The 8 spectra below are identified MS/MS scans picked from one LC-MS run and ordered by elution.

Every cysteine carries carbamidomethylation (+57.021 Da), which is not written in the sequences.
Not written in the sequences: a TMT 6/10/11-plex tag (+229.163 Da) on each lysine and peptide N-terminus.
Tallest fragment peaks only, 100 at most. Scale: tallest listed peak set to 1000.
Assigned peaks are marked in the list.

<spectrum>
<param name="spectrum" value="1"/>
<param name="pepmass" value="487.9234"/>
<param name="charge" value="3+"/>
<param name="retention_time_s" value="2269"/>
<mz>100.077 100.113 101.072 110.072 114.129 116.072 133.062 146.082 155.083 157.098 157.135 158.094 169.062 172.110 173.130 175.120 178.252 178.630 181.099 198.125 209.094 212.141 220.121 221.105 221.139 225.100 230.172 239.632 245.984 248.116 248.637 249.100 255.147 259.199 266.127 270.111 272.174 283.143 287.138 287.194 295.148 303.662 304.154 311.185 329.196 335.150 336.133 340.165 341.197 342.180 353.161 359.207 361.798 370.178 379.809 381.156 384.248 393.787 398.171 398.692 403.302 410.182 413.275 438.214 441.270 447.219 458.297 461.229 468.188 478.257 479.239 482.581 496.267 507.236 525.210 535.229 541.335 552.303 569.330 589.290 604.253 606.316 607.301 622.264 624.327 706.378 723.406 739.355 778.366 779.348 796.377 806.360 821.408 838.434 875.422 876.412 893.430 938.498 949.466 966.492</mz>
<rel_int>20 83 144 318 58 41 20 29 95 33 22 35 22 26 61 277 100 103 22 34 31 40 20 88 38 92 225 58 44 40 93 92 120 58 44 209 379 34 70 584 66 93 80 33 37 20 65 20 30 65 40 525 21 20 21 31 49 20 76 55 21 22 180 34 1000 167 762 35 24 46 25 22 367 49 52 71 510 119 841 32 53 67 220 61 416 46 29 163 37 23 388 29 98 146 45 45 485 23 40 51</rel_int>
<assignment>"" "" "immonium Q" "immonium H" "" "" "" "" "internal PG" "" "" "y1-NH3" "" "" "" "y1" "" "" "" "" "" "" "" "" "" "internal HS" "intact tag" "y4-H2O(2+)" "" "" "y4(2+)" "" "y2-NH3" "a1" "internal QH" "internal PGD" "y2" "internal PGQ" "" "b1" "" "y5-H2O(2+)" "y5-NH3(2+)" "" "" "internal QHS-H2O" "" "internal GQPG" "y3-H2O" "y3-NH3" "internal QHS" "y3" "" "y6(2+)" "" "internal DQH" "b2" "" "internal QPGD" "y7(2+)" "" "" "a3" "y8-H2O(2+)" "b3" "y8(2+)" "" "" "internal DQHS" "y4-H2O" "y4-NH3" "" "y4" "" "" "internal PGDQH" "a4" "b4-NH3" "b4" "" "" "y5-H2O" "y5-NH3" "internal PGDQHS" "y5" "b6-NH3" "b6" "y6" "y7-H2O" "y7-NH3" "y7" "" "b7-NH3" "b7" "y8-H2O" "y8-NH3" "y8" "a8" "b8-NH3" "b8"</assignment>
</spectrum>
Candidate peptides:
* GPGQPGDQHSPR	99%
Mods: only the fixed ones | Monoisotopic mass: 1460.7323 Da | Bonds covered: 11 of 11 | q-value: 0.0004 | Measured neutral mass: 1460.748 Da

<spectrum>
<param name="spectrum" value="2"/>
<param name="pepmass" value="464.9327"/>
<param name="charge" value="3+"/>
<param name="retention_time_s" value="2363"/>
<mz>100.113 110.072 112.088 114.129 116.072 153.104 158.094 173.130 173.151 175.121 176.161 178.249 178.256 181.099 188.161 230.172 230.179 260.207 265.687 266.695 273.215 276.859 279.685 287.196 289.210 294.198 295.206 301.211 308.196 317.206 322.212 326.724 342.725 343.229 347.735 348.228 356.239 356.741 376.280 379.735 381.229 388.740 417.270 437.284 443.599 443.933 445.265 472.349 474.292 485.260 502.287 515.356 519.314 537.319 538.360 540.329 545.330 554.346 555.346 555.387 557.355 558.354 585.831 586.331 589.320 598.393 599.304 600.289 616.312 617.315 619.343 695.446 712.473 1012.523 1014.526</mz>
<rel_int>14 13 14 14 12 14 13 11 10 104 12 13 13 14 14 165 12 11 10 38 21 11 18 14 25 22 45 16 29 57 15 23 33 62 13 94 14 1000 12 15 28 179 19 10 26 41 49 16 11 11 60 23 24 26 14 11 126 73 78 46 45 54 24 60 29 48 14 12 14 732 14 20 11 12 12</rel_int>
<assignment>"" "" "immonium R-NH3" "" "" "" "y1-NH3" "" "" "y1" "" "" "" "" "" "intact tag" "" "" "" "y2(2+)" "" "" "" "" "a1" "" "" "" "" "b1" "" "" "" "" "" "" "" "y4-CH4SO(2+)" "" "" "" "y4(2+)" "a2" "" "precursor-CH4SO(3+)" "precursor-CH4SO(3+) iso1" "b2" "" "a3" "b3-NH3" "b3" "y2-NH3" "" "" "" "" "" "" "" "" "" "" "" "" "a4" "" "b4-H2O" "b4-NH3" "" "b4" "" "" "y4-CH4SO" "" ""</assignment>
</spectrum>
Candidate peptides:
* SQGDPM[Oxidation]KR	98%
Mods: oxidation on M6 | Monoisotopic mass: 1391.7597 Da | Bonds covered: 6 of 7 | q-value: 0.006 | Measured neutral mass: 1391.776 Da

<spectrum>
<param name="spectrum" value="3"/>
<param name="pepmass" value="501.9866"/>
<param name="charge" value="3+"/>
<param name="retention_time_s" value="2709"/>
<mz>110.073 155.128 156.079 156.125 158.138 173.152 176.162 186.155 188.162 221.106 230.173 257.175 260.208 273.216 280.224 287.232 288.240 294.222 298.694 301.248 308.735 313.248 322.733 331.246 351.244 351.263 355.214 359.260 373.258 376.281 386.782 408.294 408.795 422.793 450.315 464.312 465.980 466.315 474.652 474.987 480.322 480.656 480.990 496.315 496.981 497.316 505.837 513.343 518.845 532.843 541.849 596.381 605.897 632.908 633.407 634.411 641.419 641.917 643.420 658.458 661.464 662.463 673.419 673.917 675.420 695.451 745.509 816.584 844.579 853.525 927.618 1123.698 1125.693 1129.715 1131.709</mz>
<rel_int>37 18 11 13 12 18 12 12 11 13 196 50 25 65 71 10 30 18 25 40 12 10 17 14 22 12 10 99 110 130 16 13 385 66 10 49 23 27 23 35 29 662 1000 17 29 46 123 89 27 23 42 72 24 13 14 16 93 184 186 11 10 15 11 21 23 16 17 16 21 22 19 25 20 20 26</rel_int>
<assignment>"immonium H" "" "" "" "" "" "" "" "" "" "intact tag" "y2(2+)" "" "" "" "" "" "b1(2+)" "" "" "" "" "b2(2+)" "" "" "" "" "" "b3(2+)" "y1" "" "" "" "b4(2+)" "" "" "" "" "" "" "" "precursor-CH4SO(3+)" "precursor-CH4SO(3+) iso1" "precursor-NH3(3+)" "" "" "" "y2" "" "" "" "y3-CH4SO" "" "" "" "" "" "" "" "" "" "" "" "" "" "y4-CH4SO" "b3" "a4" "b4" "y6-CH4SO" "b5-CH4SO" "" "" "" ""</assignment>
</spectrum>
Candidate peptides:
* KGTVM[Oxidation]HK	90%
Mods: oxidation on M5 | Monoisotopic mass: 1502.9212 Da | Bonds covered: 6 of 6 | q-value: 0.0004 | Measured neutral mass: 1502.938 Da

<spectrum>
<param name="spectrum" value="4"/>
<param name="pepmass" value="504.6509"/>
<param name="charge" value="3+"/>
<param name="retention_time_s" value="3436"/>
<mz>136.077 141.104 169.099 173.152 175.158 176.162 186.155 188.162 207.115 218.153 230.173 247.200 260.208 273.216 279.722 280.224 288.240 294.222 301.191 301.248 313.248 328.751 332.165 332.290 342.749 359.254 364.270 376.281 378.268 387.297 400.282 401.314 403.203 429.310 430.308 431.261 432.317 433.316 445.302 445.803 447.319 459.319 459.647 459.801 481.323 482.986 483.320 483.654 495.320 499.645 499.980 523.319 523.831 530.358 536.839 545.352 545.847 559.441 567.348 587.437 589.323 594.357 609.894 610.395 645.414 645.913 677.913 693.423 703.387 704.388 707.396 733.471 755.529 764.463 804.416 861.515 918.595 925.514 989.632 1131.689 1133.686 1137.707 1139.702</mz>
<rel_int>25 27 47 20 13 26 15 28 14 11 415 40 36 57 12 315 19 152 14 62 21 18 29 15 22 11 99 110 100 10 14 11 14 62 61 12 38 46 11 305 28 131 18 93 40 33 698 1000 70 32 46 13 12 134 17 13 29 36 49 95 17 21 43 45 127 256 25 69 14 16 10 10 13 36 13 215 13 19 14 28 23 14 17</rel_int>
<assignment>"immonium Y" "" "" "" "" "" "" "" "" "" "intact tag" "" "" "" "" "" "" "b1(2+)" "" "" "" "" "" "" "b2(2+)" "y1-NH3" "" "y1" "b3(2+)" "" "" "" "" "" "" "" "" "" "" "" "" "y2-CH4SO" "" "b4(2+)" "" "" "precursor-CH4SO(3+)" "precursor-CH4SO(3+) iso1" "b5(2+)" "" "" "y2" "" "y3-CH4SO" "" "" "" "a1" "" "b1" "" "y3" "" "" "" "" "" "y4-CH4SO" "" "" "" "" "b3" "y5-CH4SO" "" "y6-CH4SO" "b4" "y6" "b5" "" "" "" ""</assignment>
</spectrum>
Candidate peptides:
* KPAYAM[Oxidation]K	90%
Mods: oxidation on M6 | Monoisotopic mass: 1510.9150 Da | Bonds covered: 6 of 6 | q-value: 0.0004 | Measured neutral mass: 1510.931 Da

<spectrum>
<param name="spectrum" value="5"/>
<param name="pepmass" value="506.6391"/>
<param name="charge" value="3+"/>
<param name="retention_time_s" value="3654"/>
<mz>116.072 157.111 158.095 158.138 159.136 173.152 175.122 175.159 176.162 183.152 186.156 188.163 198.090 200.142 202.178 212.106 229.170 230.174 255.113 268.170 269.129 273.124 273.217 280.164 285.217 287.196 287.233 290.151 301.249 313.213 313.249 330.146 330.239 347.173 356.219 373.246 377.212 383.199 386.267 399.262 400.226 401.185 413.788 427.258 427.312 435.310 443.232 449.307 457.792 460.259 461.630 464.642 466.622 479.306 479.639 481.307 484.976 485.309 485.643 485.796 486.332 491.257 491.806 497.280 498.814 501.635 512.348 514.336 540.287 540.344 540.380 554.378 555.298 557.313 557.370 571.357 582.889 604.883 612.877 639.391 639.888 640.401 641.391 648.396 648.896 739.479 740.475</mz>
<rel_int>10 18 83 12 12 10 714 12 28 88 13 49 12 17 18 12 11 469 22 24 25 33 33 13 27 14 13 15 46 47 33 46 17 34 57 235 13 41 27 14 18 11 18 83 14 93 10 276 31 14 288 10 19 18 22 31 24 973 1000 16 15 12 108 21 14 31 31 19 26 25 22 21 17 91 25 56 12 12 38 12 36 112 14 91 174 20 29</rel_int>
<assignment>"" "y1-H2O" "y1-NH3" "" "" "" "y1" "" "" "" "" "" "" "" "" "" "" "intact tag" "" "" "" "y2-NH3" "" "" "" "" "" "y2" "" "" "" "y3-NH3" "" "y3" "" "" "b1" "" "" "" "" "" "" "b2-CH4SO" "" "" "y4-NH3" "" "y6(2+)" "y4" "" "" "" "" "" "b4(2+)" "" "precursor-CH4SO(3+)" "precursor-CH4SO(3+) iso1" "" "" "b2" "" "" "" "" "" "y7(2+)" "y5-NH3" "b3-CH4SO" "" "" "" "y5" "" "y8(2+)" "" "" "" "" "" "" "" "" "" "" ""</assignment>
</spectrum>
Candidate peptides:
* M[Oxidation]NIKPLGDR	99%
Mods: oxidation on M1 | Monoisotopic mass: 1516.8801 Da | Bonds covered: 8 of 8 | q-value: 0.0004 | Measured neutral mass: 1516.895 Da

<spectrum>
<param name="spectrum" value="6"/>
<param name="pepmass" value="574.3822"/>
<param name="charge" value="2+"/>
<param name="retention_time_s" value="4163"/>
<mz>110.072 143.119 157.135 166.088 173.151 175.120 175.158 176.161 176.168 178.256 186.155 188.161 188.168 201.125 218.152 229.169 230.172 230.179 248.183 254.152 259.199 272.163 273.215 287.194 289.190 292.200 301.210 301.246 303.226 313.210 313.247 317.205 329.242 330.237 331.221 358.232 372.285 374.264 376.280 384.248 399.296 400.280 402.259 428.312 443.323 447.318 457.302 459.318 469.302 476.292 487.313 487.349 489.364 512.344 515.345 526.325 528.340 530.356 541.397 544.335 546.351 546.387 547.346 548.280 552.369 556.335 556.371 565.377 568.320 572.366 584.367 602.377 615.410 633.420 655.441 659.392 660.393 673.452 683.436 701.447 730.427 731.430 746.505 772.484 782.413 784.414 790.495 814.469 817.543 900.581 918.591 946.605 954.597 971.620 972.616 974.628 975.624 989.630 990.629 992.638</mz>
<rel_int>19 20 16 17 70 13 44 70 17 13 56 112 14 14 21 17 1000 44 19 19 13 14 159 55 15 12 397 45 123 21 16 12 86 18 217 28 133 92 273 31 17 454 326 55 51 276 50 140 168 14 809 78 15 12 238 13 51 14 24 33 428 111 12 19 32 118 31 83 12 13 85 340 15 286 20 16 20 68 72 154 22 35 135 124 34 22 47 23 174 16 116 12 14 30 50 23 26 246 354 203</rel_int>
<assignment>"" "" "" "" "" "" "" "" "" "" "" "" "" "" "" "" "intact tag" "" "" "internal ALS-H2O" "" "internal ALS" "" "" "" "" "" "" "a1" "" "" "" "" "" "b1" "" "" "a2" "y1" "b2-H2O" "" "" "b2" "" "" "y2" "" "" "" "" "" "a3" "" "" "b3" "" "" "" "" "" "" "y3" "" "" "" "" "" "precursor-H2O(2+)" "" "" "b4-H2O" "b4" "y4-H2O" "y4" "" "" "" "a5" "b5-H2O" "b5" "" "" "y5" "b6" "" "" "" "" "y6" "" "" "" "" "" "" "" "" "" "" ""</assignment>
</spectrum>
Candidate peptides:
* TALSVAK	99%
Mods: only the fixed ones | Monoisotopic mass: 1146.7378 Da | Bonds covered: 6 of 6 | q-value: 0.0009 | Measured neutral mass: 1146.750 Da

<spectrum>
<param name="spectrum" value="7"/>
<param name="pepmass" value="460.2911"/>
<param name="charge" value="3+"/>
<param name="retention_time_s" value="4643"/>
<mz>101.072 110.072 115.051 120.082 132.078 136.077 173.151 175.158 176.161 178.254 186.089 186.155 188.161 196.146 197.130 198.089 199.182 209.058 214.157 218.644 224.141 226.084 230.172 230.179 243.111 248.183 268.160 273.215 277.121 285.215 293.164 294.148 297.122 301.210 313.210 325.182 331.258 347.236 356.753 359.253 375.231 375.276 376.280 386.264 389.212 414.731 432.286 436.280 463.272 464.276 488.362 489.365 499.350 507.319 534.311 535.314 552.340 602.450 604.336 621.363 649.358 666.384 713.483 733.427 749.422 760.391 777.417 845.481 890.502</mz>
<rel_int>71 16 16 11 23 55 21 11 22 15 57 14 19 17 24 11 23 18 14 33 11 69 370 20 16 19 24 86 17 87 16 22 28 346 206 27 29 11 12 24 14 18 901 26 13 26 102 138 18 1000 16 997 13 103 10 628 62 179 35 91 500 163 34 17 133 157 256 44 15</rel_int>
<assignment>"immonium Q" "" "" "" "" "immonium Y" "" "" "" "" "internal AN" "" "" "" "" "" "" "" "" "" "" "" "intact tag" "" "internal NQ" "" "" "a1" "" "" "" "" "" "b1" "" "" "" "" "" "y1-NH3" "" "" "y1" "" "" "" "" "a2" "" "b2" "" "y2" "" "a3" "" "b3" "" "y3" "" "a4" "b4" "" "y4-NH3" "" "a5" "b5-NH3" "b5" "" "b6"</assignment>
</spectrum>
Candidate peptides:
* AYANQLIK	99%
Mods: only the fixed ones | Monoisotopic mass: 1377.8386 Da | Bonds covered: 7 of 7 | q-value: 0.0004 | Measured neutral mass: 1377.851 Da

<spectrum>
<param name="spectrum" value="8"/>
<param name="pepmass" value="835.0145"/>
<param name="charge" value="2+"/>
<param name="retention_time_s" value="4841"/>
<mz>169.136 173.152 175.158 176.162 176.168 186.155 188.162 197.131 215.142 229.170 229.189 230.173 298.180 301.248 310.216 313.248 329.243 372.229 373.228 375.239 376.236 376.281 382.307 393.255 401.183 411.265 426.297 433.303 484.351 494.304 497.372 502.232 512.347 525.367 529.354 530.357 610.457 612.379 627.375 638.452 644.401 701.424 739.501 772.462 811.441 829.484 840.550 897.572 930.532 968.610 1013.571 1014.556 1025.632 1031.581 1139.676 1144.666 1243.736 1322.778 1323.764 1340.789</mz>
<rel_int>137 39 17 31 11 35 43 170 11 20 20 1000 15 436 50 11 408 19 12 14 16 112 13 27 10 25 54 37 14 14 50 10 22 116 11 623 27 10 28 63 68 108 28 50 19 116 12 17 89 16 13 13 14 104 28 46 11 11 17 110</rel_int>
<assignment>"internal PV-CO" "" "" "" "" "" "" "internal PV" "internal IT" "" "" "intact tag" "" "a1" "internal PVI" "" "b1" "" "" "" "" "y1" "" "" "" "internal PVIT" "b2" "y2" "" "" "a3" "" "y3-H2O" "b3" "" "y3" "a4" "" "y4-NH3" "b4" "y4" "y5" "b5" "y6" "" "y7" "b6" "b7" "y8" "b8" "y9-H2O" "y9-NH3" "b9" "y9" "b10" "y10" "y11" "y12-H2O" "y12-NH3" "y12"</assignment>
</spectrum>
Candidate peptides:
* VPVITTGAGNPGK	99%
Mods: only the fixed ones | Monoisotopic mass: 1667.9976 Da | Bonds covered: 12 of 12 | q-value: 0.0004 | Measured neutral mass: 1668.014 Da

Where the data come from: Taxonomy: Desulfitobacterium hafniense DCB-2. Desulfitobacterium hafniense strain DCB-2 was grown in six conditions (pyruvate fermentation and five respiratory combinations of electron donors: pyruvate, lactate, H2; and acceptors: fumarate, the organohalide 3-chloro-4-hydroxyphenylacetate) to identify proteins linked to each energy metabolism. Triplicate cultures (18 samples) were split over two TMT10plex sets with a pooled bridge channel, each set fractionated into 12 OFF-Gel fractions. Experimental condition: strain: DCB-2; material: cells; extract: OFF-Gel peptide fraction; fraction: 12. The digesting enzyme was trypsin. Fragmentation was carried out by HCD, with Orbitrap Fusion Lumos as the instrument.